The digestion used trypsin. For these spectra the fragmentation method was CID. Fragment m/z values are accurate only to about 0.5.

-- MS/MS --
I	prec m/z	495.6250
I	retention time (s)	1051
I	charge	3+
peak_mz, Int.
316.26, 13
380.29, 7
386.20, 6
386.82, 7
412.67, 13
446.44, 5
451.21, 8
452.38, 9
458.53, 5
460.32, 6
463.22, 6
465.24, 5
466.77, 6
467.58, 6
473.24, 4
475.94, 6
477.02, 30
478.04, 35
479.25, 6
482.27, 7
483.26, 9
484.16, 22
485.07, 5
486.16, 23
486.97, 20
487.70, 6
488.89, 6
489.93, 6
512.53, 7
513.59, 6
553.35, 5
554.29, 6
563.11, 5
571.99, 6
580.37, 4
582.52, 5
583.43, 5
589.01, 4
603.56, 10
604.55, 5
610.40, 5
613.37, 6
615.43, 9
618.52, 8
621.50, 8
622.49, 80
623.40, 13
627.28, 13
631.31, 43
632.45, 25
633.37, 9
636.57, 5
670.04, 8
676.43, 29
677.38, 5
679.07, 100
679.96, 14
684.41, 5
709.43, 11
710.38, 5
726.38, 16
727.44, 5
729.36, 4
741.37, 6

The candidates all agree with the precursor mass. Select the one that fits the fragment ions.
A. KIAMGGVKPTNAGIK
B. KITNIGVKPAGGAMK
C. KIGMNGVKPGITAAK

KITNIGVKPAGGAMK, labeled B. Number of matched b and y ions: 5 for A, 13 for B and 4 for C.

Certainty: 0.99
Annotation: 316.26 = y7²⁺, 463.22 = y5, 622.49 = y13²⁺, 627.28 = b6, 631.31 = y7, 679.07 = y14²⁺, 726.38 = b7, 727.44 = b7 iso1